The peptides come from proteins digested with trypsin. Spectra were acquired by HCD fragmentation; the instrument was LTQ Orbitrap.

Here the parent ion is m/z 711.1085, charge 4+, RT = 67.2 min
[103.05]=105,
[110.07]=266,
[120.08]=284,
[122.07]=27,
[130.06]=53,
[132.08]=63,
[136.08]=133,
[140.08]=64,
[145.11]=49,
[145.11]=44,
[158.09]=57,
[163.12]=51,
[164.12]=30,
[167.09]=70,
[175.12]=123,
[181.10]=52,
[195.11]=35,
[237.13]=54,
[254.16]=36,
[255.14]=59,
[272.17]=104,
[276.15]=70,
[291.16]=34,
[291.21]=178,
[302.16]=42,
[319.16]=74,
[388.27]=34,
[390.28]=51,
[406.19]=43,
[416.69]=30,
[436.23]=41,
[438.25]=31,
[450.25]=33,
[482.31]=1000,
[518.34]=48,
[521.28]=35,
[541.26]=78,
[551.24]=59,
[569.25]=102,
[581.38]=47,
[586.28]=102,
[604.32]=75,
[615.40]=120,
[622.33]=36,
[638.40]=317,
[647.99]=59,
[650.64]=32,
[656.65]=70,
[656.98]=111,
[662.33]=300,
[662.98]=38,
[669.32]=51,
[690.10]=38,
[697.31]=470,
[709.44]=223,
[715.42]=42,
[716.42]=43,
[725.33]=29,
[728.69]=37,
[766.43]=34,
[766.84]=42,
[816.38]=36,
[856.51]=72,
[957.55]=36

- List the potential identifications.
  (itraq4)-C(pam)SYQPTMEGVHTVHVTFAGVPIPR (90%)

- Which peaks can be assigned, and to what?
  y(1)+ at 175.12, y(2)+ at 272.17, y(4)+ at 482.31, y(5)+ at 581.38, y(6)+ at 638.40, y(7)+ at 709.44, y(8)+ at 856.51, y(9)+ at 957.55, b(1)+ at 319.16, b(2)+ at 406.19, b(3)+ at 569.25, b(4)+ at 697.31, y(1)-NH3+ at 158.09, y(2)-H2O+ at 254.16, y(2)-NH3+ at 255.14, b(3)-H2O+ at 551.24, a(1)+ at 291.16, a(3)+ at 541.26, a(4)+ at 669.32, int(VH) at 237.13, imm(H) at 110.07, imm(F) at 120.08, imm(Y) at 136.08, intact tag at 145.11

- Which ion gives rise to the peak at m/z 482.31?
  You are looking at y(4)+ at m/z 482.31, which corresponds to the last 4 residues (PIPR), charge 1+.

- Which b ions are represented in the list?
  b1, b2, b3 and b4.